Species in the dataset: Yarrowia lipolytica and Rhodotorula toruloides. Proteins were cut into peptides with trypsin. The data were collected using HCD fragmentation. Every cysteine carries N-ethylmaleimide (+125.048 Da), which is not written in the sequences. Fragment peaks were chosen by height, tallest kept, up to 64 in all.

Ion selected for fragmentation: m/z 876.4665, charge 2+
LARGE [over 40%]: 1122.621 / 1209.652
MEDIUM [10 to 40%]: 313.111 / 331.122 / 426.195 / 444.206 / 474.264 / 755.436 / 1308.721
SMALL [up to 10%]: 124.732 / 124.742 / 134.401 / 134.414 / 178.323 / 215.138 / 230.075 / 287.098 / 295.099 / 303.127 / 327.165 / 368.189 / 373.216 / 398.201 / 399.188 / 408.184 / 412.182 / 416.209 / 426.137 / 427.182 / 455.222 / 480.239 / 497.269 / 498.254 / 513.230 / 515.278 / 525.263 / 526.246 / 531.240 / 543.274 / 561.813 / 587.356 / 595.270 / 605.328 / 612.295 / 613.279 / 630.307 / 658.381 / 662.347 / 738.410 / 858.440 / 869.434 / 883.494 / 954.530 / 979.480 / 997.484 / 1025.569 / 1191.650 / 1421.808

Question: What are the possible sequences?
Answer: DNTLVSPAAQPAITPTR (99%)

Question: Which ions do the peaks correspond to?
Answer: 215.14 internal-TL, 230.08 b_2, 303.13 a_3, 313.11 b_3-H2O, 327.17 internal-SPAA, 331.12 b_3, 368.19 internal-PAAQ, 373.22 y_3, 416.21 a_4, 426.20 b_4-H2O, 427.18 b_4-NH3, 444.21 b_4, 474.26 y_4, 515.28 a_5, 525.26 b_5-H2O, 526.25 b_5-NH3, 543.27 b_5, 561.81 y_11^2, 605.33 y_12^2, 612.30 b_6-H2O, 613.28 b_6-NH3, 630.31 b_6, 658.38 y_6, 738.41 y_7-NH3, 755.44 y_7, 869.43 b_9, 883.49 y_8, 954.53 y_9, 979.48 b_10-H2O, 997.48 b_10, 1025.57 y_10, 1122.62 y_11, 1191.65 y_12-H2O, 1209.65 y_12, 1308.72 y_13, 1421.81 y_14

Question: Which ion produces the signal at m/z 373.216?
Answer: The peak at m/z 373.216 belongs to y_3, i.e. the last 3 residues (PTR), charge 1+.

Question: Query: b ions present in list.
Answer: b2, b3, b4, b5, b6, b9 and b10.

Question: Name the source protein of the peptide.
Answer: FGENESH: predicted gene_6.347 protein (FGENESH: predicted gene_6.347, A0A0K3CCT2, Rhodotorula toruloides), residues 584 to 600; number of other genes with the same peptide: 1.